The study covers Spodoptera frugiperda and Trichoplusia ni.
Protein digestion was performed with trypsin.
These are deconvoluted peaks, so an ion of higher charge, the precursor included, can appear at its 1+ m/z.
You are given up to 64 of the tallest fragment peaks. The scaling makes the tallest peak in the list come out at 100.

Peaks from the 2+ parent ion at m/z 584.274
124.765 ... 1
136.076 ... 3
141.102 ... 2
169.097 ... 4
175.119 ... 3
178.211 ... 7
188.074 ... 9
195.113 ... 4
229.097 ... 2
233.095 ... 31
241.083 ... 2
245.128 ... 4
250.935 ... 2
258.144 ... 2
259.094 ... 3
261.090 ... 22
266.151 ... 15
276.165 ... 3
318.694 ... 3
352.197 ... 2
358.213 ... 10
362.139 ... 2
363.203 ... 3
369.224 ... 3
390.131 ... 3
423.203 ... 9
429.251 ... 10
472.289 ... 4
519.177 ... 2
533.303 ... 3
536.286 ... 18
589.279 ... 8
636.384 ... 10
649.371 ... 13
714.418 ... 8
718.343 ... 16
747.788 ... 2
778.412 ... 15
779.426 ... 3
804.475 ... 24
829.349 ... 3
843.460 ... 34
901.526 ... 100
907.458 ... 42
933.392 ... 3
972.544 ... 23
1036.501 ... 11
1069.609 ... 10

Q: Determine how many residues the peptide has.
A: The peptide is 9 residues long.

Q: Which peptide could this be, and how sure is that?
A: MEEELIM(ox)TR
ID confidence: 99%

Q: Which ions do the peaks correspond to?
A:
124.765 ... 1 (none)
136.076 ... 3 (none)
141.102 ... 2 (none)
169.097 ... 4 (none)
175.119 ... 3 (y1+)
178.211 ... 7 (none)
188.074 ... 9 (none)
195.113 ... 4 (none)
229.097 ... 2 (none)
233.095 ... 31 (a2+)
241.083 ... 2 (none)
245.128 ... 4 (none)
250.935 ... 2 (none)
258.144 ... 2 (none)
259.094 ... 3 (none)
261.090 ... 22 (b2+)
266.151 ... 15 (none)
276.165 ... 3 (y2+)
318.694 ... 3 (none)
352.197 ... 2 (none)
358.213 ... 10 (none)
362.139 ... 2 (a3+)
363.203 ... 3 (none)
369.224 ... 3 (none)
390.131 ... 3 (b3+)
423.203 ... 9 (y3+)
429.251 ... 10 (none)
472.289 ... 4 (y4-CH4SO+)
519.177 ... 2 (b4+)
533.303 ... 3 (none)
536.286 ... 18 (y4+)
589.279 ... 8 (none)
636.384 ... 10 (none)
649.371 ... 13 (y5+)
714.418 ... 8 (y6-CH4SO+)
718.343 ... 16 (none)
747.788 ... 2 (none)
778.412 ... 15 (y6+)
779.426 ... 3 (none)
804.475 ... 24 (none)
829.349 ... 3 (none)
843.460 ... 34 (y7-CH4SO+)
901.526 ... 100 (none)
907.458 ... 42 (y7+)
933.392 ... 3 (none)
972.544 ... 23 (none)
1036.501 ... 11 (y8+)
1069.609 ... 10 (none)

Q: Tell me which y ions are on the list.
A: y1, y2, y3, y4, y5, y6, y7 and y8.

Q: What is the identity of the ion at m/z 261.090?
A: m/z 261.090 is due to b2+, that is, the first 2 residues (ME), charge 1+.